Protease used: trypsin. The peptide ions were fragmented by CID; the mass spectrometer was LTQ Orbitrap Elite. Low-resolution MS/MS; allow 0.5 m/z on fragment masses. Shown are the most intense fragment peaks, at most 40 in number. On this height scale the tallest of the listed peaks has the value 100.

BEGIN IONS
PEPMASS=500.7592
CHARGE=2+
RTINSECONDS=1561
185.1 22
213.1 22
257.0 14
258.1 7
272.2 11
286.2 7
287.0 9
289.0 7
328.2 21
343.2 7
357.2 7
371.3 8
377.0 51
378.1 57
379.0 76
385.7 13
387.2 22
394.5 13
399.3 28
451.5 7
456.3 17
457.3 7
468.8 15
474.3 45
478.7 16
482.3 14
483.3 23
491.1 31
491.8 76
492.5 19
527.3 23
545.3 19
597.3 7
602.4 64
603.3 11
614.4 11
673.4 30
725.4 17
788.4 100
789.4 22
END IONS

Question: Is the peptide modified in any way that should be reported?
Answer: No reportable modification.

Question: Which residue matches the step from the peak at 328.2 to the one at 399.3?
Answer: The residue matching the gap of 71.1 is alanine (A), residue mass 71.0.

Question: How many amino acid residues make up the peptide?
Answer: Its length is 10 residues.

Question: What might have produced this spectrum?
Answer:
#1 VLDAGASPDR, 99%

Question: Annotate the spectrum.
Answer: 185.1 is a_2, 213.1 is b_2, 272.2 is y_2-H2O, 328.2 is b_3, 371.3 is a_4, 387.2 is y_3, 399.3 is b_4, 451.5 is y_9²⁺, 456.3 is b_5, 474.3 is y_4, 491.8 is parent-H2O²⁺, 527.3 is b_6, 545.3 is y_5, 597.3 is b_7-NH3, 602.4 is y_6, 603.3 is y_6+i, 614.4 is b_7, 673.4 is y_7, 788.4 is y_8, 789.4 is y_8+i

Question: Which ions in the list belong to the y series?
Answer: y3, y4, y5, y6, y7, y8 and y9.